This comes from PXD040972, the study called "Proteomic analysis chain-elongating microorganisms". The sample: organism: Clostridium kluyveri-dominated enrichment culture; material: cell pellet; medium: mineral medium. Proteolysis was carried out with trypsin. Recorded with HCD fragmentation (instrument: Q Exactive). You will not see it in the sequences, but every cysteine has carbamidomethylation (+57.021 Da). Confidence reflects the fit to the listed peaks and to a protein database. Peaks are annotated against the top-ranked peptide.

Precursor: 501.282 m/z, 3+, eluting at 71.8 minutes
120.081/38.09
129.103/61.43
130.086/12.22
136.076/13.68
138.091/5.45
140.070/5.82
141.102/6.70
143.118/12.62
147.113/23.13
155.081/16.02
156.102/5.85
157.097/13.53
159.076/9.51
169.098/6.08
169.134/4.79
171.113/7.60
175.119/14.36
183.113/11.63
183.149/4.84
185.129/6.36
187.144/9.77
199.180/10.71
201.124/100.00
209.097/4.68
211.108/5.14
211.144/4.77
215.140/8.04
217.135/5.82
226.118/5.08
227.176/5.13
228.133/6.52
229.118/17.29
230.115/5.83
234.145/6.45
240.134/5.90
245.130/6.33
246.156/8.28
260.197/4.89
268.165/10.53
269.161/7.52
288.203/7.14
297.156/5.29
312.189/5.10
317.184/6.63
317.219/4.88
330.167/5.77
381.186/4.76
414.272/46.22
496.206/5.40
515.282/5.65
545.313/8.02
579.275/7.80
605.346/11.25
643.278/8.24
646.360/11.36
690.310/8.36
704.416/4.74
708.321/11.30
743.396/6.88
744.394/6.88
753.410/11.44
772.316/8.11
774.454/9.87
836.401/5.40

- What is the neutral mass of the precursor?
  Take the m/z, subtract 1.00728, multiply what remains by 3, and you get 1500.824 Da.

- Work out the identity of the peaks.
  147.113	y1
260.197	y2
317.219	y3
414.272	y4
545.313	y5
646.360	y6
515.282	b5
743.396	b7
129.103	y1-H2O
130.086	y1-NH3
211.144	b2-NH3
268.165	b3-NH3

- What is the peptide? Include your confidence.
    VKGETIDITMPGIK (prob. 0.99)

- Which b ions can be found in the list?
  b5 and b7.